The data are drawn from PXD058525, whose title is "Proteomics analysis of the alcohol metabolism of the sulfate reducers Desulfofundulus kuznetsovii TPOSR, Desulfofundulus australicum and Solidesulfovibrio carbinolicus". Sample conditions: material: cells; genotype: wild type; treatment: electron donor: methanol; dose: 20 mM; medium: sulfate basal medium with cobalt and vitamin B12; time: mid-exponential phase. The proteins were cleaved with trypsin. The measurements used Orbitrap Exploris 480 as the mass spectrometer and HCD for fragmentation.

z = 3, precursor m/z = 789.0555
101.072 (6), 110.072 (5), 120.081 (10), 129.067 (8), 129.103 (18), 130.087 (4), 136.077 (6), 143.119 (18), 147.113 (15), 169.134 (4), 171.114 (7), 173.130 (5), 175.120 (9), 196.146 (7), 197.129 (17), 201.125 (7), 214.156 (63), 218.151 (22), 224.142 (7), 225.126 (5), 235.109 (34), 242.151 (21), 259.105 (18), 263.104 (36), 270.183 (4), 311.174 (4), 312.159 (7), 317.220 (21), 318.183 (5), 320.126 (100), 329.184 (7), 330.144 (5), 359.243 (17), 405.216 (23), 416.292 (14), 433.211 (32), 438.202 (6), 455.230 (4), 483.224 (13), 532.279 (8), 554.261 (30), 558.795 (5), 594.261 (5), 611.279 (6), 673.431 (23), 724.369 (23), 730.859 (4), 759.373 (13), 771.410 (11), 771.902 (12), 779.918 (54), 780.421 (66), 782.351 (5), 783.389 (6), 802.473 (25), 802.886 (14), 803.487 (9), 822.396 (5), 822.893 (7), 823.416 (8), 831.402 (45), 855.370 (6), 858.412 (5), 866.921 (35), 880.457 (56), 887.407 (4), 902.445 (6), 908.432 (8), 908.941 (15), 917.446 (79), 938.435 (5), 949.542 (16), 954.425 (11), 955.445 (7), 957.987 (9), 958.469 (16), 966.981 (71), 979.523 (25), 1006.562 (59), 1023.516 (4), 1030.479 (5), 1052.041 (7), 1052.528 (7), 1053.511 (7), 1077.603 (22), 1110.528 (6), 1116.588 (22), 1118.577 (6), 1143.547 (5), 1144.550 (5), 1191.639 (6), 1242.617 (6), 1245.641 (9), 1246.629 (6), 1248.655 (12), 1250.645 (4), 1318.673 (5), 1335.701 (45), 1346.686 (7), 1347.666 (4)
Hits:
  DFGIVTAGSGNTEHVGVSYDALR (99%)
Modifications: none
Monoisotopic mass: 2364.1346 Da
Error: +4.3 ppm
Explained intensity: 52%
Backbone bonds with an ion: 17 of 22
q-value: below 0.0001
From protein: FMN-binding glutamate synthase family protein (C3Y92_08075, A0A4P6HPT4)
Residues the ladder does not order: D1-F2, G16-V17, S18-D20, A21-L22
Peak labels:
175.120,y1 +R
359.243,y3 +AL
724.369,y6 +SYD
880.457,y8 +GV
979.523,y9 +V
1116.588,y10 +H
558.795,y10^2
1245.641,y11 +E
1346.686,y12 +T
730.859,y13^2 +N
759.373,y14^2 +G
802.886,y15^2 +S
831.402,y16^2 +G
866.921,y17^2 +A
917.446,y18^2 +T
966.981,y19^2 +V
1023.516,y20^2 +I
1052.041,y21^2 +G
263.104,b2 +DF
320.126,b3 +G
433.211,b4 +I
532.279,b5 +V
822.396,y16-H2O^2
822.893,y16-NH3^2
858.412,y17-NH3^2
908.432,y18-H2O^2
908.941,y18-NH3^2
957.987,y19-H2O^2
958.469,y19-NH3^2
1030.479,b21-H2O^2
235.109,a2
405.216,a4
783.389,precursor-NH3^3
101.072,internal-AG-CO
129.067,internal-AG
143.119,internal-GI-CO
171.114,internal-GI
173.130,internal-VT-CO
201.125,internal-VT
259.105,internal-SGN
270.183,internal-GIV
318.183,internal-FGI
110.072,imm H
120.081,imm F
136.077,imm Y
Likely co-fragmented peptide: QISGNAGFEGSIVVAK (2+, m/z 788.93): y1 147.113, y2 218.151, b2 242.151, y3 317.220, b3 329.184, y4 416.292, y7 673.431, y8 802.473, y9 949.542, y10 1006.562, y11 1077.603, y12 1191.639, y14 1335.701